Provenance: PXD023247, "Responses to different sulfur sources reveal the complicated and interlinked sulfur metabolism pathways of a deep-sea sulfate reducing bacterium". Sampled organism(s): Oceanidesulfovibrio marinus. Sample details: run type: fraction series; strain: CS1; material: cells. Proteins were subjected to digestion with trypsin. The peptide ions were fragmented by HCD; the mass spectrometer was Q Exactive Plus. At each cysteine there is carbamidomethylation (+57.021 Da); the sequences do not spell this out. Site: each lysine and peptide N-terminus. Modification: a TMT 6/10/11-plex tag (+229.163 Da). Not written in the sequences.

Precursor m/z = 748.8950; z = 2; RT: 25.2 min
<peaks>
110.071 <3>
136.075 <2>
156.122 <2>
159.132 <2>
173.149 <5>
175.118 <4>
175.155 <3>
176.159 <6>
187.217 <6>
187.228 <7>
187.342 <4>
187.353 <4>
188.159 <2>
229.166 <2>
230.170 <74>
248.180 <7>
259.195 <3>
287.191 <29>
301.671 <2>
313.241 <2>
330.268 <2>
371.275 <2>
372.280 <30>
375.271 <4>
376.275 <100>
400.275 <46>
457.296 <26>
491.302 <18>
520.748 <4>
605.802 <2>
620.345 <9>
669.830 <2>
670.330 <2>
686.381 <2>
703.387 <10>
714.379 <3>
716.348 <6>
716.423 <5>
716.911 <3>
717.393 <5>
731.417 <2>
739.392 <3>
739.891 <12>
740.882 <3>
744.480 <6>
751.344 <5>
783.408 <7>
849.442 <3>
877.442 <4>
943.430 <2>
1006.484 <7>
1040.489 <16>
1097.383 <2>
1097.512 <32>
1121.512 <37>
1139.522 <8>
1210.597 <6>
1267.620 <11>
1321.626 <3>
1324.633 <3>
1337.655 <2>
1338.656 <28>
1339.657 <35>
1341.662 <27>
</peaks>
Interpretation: GIGPCYEDK, firm
Mods: only the fixed ones
Molecular formula: C60[13C]8H107N13[15N]2O20S
Monoisotopic mass: 1495.7747 Da
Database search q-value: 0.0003
Protein match: Adenylosuccinate synthetase (purA, A0ABX6NJT5)
Position in protein: 134-142
Organism: Oceanidesulfovibrio marinus
Precursor neutral mass: 1495.775 Da
What each peak is:
136.075: imm. Y
230.170: tag ion
259.195: a(1)
287.191: b(1)
372.280: a(2)
376.275: y(1)
400.275: b(2)
457.296: b(3)
491.302: y(2)
520.748: y(6)++
605.802: y(8)++
620.345: y(3)
686.381: a(5)
714.379: b(5)
739.891: precursor-H2O++
783.408: y(4)
849.442: a(6)
877.442: b(6)
943.430: y(5)
1006.484: b(7)
1040.489: y(6)
1097.512: y(7)
1121.512: b(8)
1210.597: y(8)